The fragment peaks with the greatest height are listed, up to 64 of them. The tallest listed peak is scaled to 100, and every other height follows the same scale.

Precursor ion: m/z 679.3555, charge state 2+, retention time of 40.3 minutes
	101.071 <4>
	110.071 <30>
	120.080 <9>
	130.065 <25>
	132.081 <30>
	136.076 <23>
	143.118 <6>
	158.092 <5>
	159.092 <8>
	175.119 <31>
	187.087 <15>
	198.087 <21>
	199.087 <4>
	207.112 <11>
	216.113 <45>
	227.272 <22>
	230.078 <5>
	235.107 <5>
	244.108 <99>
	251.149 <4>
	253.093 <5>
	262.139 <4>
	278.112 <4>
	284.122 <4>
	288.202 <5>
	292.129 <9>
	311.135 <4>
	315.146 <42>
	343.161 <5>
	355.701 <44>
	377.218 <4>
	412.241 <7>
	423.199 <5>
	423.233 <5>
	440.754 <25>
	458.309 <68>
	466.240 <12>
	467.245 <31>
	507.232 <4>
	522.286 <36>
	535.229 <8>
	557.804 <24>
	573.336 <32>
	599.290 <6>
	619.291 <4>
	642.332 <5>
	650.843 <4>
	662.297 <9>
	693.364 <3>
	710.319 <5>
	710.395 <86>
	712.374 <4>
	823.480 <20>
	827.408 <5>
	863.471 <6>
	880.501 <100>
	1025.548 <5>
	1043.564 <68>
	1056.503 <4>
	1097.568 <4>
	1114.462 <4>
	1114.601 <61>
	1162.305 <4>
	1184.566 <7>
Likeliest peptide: GWAYGIHDGLLR
Certainty: high, 99%
Elemental formula: C63H92N18O16; Theoretical neutral mass: 1356.6939 Da; Intensity explained: 78%; Bonds covered: 10 of 11; Observed mass: 1356.696 Da; Termini: one end was not made by the enzyme; Order not shown by the fragments: G9-L10
Peaks accounted for: 175.119 (y1), 288.202 (y2), 458.309 (y4), 573.336 (y5), 710.395 (y6), 355.701 (y6^2+), 823.480 (y7), 412.241 (y7^2+), 880.501 (y8), 440.754 (y8^2+), 1043.564 (y9), 522.286 (y9^2+), 1114.601 (y10), 557.804 (y10^2+), 650.843 (y11^2+), 244.108 (b2), 315.146 (b3), 535.229 (b5), 158.092 (y1-17), 693.364 (y6-17), 863.471 (y8-17), 1025.548 (y9-18), 1097.568 (y10-17), 642.332 (y11-17^2+), 216.113 (a2), 507.232 (a5), 207.112 (int AY-28), 235.107 (int AY), 251.149 (int IH), 253.093 (int HD), 292.129 (int AYG), 423.199 (int GIHD), 110.071 (imm(H)), 136.076 (imm(Y)), 159.092 (imm(W))

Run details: The proteins underwent trypsin digestion. Frag. method: HCD.